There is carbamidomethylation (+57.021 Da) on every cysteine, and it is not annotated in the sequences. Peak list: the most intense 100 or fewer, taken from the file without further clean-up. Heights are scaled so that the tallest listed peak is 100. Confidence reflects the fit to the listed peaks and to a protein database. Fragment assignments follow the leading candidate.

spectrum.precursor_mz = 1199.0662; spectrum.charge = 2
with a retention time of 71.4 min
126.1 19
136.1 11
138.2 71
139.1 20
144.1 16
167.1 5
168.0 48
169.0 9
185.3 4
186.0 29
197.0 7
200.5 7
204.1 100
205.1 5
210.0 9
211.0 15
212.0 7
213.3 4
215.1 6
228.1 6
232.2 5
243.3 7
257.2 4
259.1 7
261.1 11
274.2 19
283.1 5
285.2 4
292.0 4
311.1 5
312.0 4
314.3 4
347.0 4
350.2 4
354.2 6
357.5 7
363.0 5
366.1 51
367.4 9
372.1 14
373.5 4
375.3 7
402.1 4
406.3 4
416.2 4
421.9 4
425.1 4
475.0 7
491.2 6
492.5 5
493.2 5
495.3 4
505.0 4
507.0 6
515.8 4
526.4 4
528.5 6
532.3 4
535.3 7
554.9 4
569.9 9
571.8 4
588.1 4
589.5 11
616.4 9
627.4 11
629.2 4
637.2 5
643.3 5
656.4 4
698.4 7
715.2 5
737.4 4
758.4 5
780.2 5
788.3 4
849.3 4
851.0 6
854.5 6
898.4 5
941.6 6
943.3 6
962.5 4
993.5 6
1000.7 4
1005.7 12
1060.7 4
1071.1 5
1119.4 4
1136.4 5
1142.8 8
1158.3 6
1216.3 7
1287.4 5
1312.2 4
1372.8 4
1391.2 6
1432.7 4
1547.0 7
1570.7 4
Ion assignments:
526.4 y4
627.4 y5
698.4 y6
854.5 y8
941.6 y9
259.1 b2
372.1 b3
535.3 b4
354.2 b3-H2O
993.5 b8-NH3
136.1 imm(Y)
First choice: EEIYFLNTNNAFSGVATYTDK (strong)
Molecular formula: C108H157N25O37
Calculated mass: 2396.1172 Da
Precursor error: +0.3 ppm
Matched intensity: 10%
Protein match: Cartilage acidic protein 1 (CRTAC1, Q9NQ79)
Residues: 128-148
Taxon: Homo sapiens

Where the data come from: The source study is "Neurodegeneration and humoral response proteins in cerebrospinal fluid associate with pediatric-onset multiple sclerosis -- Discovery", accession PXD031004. Sample species: Homo sapiens. Sample details: material: cerebrospinal fluid; time: first demyelinating attack. Proteins were cut into peptides with trypsin. Source instrument: Orbitrap Fusion. The fragment scans are low resolution (about ±0.5 m/z).